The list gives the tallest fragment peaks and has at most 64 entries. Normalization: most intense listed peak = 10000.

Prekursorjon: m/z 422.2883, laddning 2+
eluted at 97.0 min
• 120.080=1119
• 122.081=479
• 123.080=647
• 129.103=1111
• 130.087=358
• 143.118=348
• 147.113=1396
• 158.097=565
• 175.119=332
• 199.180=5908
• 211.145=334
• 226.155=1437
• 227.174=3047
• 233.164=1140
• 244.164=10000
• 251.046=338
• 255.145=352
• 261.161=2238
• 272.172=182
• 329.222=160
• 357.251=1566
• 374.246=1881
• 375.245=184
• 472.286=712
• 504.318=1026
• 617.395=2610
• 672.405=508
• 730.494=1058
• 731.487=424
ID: IFLLLPK (30%); IFLILPK (30%); LFILLPK (30%)
Mass alone cannot separate the I and L versions.
Neutral mass: 842.562 Da
Peak identities for the first candidate: Imm-F at 120.080, y1-18 at 129.103, y1-17 at 130.087, y1 at 147.113, internal LL-28 at 199.180, internal LP at 211.145, y2-18 at 226.155, internal LL at 227.174, a2 at 233.164, y2 at 244.164, b2 at 261.161, y3 at 357.251, b3 at 374.246, y6 at 730.494

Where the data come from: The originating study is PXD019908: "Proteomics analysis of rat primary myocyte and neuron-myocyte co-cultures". Species sampled: Rattus norvegicus. Protein cleavage by trypsin. Source instrument: Q Exactive.